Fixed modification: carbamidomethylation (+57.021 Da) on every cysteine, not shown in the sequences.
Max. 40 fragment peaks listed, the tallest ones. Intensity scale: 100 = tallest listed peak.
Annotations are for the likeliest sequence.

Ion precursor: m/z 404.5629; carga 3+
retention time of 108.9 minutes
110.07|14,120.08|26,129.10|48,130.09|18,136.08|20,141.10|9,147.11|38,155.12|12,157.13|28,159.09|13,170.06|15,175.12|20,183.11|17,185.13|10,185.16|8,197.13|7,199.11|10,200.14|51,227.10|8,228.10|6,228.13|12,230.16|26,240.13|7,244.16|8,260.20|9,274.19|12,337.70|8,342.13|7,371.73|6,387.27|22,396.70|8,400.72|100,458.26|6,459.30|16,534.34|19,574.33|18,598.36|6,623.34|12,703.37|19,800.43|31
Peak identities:
- 129.10: y1-H2O+
- 130.09: y1-NH3+
- 147.11: y1+
- 157.13: int LA-CO
- 185.13: int LA
- 199.11: int PE-CO
- 200.14: a2+
- 227.10: int PE
- 228.13: b2+
- 230.16: y4++
- 342.13: int PED
- 400.72: y7++
- 459.30: y4+
- 574.33: y5+
- 703.37: y6+
- 800.43: y7+
ID: NLALPEDVRGK (99%)
Chemical formula: C52H90N16O17
Mass error: -0.1 ppm
Explained intensity: 60%
Cleavages seen: 6 of 10

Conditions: This sample is of Homo sapiens origin. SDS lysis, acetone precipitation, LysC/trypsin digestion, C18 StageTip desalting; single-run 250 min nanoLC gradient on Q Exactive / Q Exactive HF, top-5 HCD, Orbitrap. Sample conditions: material: cell line; strain: TYKNUCP. The digestion used trypsin. The peptide ions were fragmented by HCD.